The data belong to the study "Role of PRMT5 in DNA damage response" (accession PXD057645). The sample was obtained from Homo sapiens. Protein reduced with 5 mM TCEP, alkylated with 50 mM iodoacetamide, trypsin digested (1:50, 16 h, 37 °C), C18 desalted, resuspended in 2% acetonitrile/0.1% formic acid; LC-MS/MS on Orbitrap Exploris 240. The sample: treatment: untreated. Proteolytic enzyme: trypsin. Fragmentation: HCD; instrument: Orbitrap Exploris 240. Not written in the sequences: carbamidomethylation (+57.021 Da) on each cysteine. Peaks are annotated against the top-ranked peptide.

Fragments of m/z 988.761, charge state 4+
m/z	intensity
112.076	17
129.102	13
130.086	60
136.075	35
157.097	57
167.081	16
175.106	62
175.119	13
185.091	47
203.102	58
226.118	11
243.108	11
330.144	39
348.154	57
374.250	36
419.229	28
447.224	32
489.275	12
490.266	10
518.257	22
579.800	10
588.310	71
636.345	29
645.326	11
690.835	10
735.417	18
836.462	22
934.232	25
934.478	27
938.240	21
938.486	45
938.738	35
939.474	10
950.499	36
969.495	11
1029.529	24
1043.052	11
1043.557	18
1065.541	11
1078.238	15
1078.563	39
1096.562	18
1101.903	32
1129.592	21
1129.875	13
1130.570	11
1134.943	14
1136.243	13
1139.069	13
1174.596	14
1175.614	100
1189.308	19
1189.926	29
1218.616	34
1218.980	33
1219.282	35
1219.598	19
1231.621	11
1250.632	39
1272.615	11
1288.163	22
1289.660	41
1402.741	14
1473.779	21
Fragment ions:
- 175.12: y1+
- 374.25: y3+
- 489.28: y4+
- 636.35: y5+
- 735.42: y6+
- 836.46: y7+
- 950.50: y8+
- 1078.56: y9+
- 1175.61: y10+
- 588.31: y10++
- 1289.66: y11+
- 645.33: y11++
- 1402.74: y12+
- 1473.78: y13+
- 1043.05: y19++
- 1078.24: y29+++
- 1101.90: y30+++
- 1134.94: y31+++
- 1250.63: y34+++
- 938.24: y34++++
- 203.10: b2+
- 579.80: y10-NH3++
- 1272.62: y11-NH3+
- 185.09: b2-H2O+
- 1231.62: b23-NH3++
- 175.11: a2+
- 226.12: internal PQ
- 243.11: internal NQ
- 330.14: internal PSY-H2O
- 348.15: internal PSY
- 419.23: internal VAFT
- 447.22: internal PSYV
- 518.26: internal PSYVA
- 136.08: Y immonium
- 938.49: y34++++ isotope
- 938.74: y34++++ 2nd isotope
- 1043.56: y19++ isotope
Best candidate: TTPSYVAFTDTERLIGDAAKNQVALNPQNTVFDAKR
Assignment confidence: almost certain
Calculated mass: 3951.0126 Da | Backbone bonds with an ion: 17 of 35 | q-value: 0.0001 | Order not fixed by the main ion series: P3-Y5, F8-D17, A18-V23, A34-K35